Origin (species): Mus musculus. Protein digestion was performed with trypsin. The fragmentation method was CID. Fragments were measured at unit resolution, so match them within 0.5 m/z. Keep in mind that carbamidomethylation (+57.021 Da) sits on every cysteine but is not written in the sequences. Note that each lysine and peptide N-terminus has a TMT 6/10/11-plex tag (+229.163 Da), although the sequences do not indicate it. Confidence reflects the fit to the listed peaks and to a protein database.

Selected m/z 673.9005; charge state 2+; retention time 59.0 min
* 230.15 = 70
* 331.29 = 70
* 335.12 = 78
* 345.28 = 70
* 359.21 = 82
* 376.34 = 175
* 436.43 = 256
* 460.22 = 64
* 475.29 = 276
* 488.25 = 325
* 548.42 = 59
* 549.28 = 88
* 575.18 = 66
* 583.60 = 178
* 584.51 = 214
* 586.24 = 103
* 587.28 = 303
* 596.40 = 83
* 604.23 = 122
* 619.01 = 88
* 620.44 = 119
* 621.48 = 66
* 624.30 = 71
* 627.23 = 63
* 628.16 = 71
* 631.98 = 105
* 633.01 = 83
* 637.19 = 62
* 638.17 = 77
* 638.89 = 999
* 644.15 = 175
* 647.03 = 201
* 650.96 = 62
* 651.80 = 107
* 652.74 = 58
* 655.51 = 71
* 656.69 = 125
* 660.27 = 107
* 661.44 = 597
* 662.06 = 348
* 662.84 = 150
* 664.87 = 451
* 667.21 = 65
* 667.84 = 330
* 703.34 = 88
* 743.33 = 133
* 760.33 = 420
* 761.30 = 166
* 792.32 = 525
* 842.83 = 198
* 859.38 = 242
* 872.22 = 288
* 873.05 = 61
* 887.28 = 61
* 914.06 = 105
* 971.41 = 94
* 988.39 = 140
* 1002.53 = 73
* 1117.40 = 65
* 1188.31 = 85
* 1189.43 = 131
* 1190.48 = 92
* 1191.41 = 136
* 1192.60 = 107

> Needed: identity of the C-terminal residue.
K, that is, lysine.

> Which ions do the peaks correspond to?
y1 +K 376.34
y2 +V 475.29
y3 +E 604.23
y4 +V 703.34
y5 +G 760.33
y6 +V 859.38
y7 +E 988.39
b1 +E 359.21
b2 +E 488.25
b3 +V 587.28
b4 +G 644.15
b5 +V 743.33
b6 +E 872.22
b7 +V 971.41
y3-H2O 586.24
b4-NH3 627.23
a1 331.29
a2 460.22
prec-H2O 2+ 664.87
y5 iso1 761.30
b6 iso1 873.05

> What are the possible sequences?
EEVGVEVK
Probability correct: 99%
Could also be: none close

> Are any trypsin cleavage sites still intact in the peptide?
No.

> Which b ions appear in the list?
b1, b2, b3, b4, b5, b6 and b7.